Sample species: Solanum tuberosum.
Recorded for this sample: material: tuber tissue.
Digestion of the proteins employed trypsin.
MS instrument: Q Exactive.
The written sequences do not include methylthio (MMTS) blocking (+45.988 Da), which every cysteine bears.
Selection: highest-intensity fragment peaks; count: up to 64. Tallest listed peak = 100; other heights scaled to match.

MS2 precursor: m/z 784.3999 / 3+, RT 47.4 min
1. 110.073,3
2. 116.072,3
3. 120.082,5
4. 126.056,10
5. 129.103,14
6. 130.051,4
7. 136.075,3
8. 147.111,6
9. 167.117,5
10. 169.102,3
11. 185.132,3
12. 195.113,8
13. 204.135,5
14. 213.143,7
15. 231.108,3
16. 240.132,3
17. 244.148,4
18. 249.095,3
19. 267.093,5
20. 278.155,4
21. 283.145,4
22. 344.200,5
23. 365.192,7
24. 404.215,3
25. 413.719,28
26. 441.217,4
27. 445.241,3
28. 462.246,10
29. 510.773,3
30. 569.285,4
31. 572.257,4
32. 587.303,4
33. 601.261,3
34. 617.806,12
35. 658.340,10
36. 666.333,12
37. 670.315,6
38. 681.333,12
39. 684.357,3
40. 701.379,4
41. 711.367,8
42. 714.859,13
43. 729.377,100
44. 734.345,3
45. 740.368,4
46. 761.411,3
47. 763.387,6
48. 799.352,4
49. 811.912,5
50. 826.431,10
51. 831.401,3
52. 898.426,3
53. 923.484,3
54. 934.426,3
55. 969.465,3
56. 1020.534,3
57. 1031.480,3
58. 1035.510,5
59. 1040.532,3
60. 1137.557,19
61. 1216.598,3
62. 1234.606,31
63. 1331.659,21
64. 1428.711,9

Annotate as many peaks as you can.
imm H = 110.073, y1-18 = 129.103, y1 = 147.111, internal-PP-28 = 167.117, internal-PP = 195.113, y2 = 204.135, b7(2+) = 365.192, y4 = 404.215, b8(2+) = 413.719, b9(2+) = 462.246, b10(2+) = 510.773, y11(2+) = 569.285, b5 = 587.303, y12(2+) = 617.806, b6 = 658.340, y13(2+) = 666.333, y6 = 670.315, a7 = 701.379, b7-18 = 711.367, y14(2+) = 714.859, b7 = 729.377, y15(2+) = 763.387, y7 = 799.352, y16(2+) = 811.912, b8 = 826.431, y8 = 898.426, b9 = 923.484, y9 = 969.465, b10 = 1020.534, y11 = 1137.557, y12-18 = 1216.598, y12 = 1234.606, y13 = 1331.659, y14 = 1428.711

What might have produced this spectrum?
{"KTEEVAAPPPPPPAAVEHEAEGK": 0.99}

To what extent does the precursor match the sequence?
Expected m/z 784.4008; deviation -1.1 ppm.

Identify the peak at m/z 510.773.
The peak at m/z 510.773 is b10(2+): the first 10 residues (KTEEVAAPPP), charge 2+.

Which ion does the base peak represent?
m/z: 729.377 | Ion: b7 | Description: the first 7 residues (KTEEVAA), charge 1+

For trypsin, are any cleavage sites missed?
The missed-cleavage count is 1, with no cut after K1.